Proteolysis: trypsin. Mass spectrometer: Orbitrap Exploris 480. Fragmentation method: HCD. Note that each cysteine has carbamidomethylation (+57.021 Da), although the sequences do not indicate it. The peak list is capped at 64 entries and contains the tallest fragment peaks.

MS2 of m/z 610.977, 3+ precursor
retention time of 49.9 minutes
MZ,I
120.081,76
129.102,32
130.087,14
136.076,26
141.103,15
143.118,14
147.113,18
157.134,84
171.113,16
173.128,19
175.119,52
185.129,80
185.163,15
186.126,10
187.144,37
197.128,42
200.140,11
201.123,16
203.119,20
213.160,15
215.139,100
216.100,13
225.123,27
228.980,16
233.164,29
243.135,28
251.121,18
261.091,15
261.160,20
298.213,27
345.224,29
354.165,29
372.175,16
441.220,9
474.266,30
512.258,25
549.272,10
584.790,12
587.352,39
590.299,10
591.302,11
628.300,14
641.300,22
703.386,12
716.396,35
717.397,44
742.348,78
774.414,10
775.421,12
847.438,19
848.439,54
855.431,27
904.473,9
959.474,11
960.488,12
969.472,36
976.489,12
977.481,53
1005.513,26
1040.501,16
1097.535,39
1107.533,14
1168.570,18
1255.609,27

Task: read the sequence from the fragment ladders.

With a charge of 3+, the precursor at m/z 610.977 amounts to 1829.909 Da as a neutral molecule.

With water plus a proton (19.018) as the starting point, the y ladder from the C-terminus reads:
y1 175.119: +156.101 = R
y3 441.220: +266.101 = possibly E + H (order not shown)
y4 512.258: +71.038 = A
y5 641.300: +129.042 = E
y6 742.348: +101.048 = T
y7 855.431: +113.083 = L/I
y8 969.472: +114.041 = N
y9 1040.501: +71.029 = A
y10 1097.535: +57.034 = G
y11 1168.570: +71.035 = A
y12 1255.609: +87.039 = S
From the last y ion to the whole peptide (MH+): 575.31 = a gap, left open

Series: b; read from: N-terminus; start: a proton (1.007):
b2 185.129: +184.122 = possibly A + L/I (order not shown)
b3 298.213: +113.084 = L/I
b? 976.489: +678.276 = a gap, left open

Across the two ladders, b 298.213 to the complement of y 1255.609: 278.10 = possibly D + Y, or F + M (order not shown)

So far the sequence reads <184.122>L<278.10>SAGANLTEA<266.101>R, with masses in place of the unread parts. Each L may be isoleucine.

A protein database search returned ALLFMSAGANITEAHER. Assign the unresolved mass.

Gap 184.122 -> AL (184.121)
Gap 278.10 -> FM (278.109)
Gap 266.101 -> HE (266.102)
The whole peptide comes to 1829.909 Da, against 1829.909 measured.

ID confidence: 0.99
Ion assignments:
120.081 → Imm-F
157.134 → a2
175.119 → y1
185.129 → b2
216.100 → internal-SAG
298.213 → b3
441.220 → y3
512.258 → y4
549.272 → y10^2
584.790 → y11^2
628.300 → y12^2
641.300 → y5
742.348 → y6
855.431 → y7
959.474 → b10-NH3
969.472 → y8
976.489 → b10
1040.501 → y9
1097.535 → y10
1168.570 → y11
1255.609 → y12